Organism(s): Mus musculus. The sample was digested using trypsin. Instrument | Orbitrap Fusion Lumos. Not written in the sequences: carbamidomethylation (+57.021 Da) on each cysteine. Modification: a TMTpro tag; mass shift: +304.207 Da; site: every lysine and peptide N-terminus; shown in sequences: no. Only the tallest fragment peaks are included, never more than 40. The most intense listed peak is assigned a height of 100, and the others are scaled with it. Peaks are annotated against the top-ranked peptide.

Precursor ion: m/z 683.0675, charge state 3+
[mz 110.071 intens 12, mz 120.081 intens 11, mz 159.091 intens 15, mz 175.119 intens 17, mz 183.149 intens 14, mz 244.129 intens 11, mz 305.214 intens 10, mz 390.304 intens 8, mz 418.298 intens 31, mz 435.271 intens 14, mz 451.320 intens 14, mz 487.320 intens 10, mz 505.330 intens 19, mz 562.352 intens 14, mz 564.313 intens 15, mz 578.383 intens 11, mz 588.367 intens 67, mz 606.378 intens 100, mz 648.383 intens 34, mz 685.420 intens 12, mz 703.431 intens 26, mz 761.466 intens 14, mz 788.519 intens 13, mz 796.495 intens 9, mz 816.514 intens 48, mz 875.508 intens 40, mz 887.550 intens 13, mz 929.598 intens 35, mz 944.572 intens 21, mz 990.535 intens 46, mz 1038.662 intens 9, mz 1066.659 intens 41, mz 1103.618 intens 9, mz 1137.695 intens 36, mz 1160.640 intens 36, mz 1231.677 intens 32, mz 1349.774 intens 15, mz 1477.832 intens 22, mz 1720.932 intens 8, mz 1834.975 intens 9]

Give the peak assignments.
175.119: y1, 435.271: y3, 648.383: y5, 761.466: y6, 875.508: y7, 990.535: y8, 1103.618: y9, 1160.640: y10, 1231.677: y11, 418.298: b1, 505.330: b2, 606.378: b3, 703.431: b4, 816.514: b5, 887.550: b6, 944.572: b7, 487.320: b2-H2O, 588.367: b3-H2O, 685.420: b4-H2O, 390.304: a1, 578.383: a3, 788.519: a5, 120.081: immonium F, 305.214: intact tag

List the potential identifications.
LSTPIAGLDNINVFLR - confident, 99%